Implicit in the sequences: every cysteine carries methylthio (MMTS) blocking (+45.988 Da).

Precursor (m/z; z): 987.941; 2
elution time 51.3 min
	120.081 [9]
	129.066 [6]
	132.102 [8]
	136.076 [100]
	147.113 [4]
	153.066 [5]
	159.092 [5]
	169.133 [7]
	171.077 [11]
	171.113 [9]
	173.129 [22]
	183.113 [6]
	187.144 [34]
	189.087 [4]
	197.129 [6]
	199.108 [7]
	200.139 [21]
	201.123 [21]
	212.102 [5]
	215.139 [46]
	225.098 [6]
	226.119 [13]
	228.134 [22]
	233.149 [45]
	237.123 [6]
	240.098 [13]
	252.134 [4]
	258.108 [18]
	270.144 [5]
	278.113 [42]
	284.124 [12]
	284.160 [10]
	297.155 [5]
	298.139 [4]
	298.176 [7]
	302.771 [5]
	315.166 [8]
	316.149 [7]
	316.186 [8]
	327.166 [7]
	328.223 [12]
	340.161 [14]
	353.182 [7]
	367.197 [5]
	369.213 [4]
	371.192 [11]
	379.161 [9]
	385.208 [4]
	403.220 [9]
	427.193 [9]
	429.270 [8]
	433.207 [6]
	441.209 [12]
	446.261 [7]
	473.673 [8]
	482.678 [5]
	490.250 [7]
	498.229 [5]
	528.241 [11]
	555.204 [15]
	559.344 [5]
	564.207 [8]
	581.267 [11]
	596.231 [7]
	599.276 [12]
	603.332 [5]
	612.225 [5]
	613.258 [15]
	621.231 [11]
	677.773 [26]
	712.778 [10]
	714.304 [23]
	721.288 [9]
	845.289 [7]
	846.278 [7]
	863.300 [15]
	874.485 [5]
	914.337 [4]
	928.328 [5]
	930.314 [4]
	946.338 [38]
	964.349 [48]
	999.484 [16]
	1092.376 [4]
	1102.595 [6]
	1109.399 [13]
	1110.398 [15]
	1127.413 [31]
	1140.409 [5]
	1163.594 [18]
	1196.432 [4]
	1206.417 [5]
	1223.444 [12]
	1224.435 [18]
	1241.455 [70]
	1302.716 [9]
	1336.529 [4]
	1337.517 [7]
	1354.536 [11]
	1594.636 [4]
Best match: TPQNSADCTYNLSSTLTL (confidence 0.98)
Monoisotopic mass: 1973.8710 Da
Share of listed intensity explained: 67%
Bond coverage: 13 of 17
Observed mass: 1973.867 Da
Order not shown by the fragments: T1-P2, S13-L16
Ions assigned:
132.102 y1
136.076 imm. Y
171.077 internal ST-H2O
171.113 a2
173.129 internal LS-CO
183.113 internal LS-H2O
189.087 internal ST
199.108 b2
200.139 internal NL-CO
201.123 internal LS
215.139 y2-H2O
226.119 internal PQ
228.134 internal NL
233.149 y2
278.113 internal YN
297.155 internal NLS-H2O
298.176 internal TLT-H2O
315.166 internal NLS
316.186 internal TLT
327.166 b3
328.223 y3-H2O
340.161 internal PQN
379.161 internal TYN
403.220 internal STLT
427.193 internal PQNS
429.270 y4-H2O
441.209 b4
498.229 internal PQNSA
528.241 b5
581.267 b6-H2O
599.276 b6
603.332 y6-H2O
613.258 internal PQNSAD
714.304 b7
845.289 b8-H2O
846.278 b8-NH3
863.300 b8
946.338 b9-H2O
964.349 b9
1109.399 b10-H2O
1110.398 b10-H2O iso1
1127.413 b10
1223.444 b11-H2O
1224.435 b11-NH3
1241.455 b11
1336.529 b12-H2O
1337.517 b12-NH3
1354.536 b12

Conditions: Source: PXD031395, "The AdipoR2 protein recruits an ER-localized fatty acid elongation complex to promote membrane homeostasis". Species listed for the study: Caenorhabditis elegans and Homo sapiens. Digestion of the proteins employed trypsin. These are HCD spectra.